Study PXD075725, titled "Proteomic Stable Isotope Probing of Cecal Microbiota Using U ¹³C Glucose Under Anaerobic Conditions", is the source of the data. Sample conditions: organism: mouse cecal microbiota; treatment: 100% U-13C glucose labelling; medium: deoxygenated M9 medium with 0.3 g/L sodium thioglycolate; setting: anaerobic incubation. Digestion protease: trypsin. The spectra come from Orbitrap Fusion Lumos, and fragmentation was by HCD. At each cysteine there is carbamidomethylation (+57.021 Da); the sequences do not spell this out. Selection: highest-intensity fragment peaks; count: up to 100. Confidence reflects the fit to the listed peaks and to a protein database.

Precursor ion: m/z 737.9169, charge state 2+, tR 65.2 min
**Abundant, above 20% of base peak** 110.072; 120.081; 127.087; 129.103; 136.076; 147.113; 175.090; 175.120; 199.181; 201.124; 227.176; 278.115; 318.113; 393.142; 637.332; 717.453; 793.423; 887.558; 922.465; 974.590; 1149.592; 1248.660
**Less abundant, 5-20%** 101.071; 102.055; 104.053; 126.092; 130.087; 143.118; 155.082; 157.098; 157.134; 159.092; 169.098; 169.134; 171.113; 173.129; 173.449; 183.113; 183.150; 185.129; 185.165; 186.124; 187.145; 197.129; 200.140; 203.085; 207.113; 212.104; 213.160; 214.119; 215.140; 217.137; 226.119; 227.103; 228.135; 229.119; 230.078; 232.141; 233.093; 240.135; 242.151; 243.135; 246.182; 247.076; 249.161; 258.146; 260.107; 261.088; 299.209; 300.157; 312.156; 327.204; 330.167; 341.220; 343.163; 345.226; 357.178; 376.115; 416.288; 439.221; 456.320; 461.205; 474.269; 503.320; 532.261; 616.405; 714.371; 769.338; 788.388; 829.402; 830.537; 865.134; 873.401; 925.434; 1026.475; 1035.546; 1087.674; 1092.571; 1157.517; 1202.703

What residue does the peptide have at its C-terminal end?
It is arginine (R).

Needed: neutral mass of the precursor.
Multiplying (m/z − 1.00728) by 2 gives a neutral mass of 1473.819 Da.

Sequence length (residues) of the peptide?
14 residues long.

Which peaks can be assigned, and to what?
175.120: y1 +R | 232.141: y2 +G | 345.226: y3 +I | 474.269: y4 +E | 637.332: y5 +Y | 793.423: y7 +GV | 922.465: y8 +E | 1035.546: y9 +L | 1092.571: y10 +G | 1149.592: y11 +G | 1248.660: y12 +V | 227.176: b2 +LI | 199.181: a2 | 214.119: int VGG | 228.135: int GGL | 300.157: int GLE | 327.204: int IVGG | 357.178: int GGLE | 102.055: Imm-E | 136.076: Imm-Y

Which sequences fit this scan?
LIVGGLEGVYEIGR, 0.99

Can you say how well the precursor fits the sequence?
The calculated m/z is 737.9168, so the error is +0.1 ppm.

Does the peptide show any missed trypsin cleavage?
It has none.

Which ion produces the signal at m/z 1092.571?
m/z 1092.571, ion y10, the last 10 residues (GLEGVYEIGR), charge 1+.

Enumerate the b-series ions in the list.
b2.